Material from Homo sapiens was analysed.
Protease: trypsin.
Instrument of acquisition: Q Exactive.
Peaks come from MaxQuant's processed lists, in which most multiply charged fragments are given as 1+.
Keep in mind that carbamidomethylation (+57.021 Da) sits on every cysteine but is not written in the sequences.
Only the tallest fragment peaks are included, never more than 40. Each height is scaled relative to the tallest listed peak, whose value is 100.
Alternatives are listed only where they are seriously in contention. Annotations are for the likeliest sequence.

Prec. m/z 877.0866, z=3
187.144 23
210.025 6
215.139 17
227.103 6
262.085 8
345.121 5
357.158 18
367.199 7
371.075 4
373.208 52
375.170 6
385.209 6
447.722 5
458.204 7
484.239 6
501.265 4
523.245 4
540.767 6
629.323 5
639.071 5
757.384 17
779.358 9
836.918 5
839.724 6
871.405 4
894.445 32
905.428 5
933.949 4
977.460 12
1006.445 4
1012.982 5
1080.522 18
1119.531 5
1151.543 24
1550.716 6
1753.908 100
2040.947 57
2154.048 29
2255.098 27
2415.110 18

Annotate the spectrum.
a2 187.144, b2 215.139, int(PE) 227.103, int(TC) 262.085, b3-H2O 357.158, y3 373.208, b3 375.170, y7++ 447.722, b4-H2O 458.204, y4-NH3 484.239, y4 501.265, y8++ 540.767, y5 629.323, y6 757.384, y14++ 836.918, precursor-NH3+++ 871.405, y7 894.445, y15++ 905.428, y16++ 933.949, y17++ 977.460, y8 1080.522, y20-NH3++ 1119.531, y9 1151.543, y18 2040.947, y19 2154.048, y20 2255.098, y21 2415.110

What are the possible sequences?
LTCTLSSGHSSYAIAWHQQQPEK - very strong, 99%

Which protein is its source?
Immunoglobulin lambda variable 4-69 (IGLV4-69, A0A075B6H9), residues 40 to 62.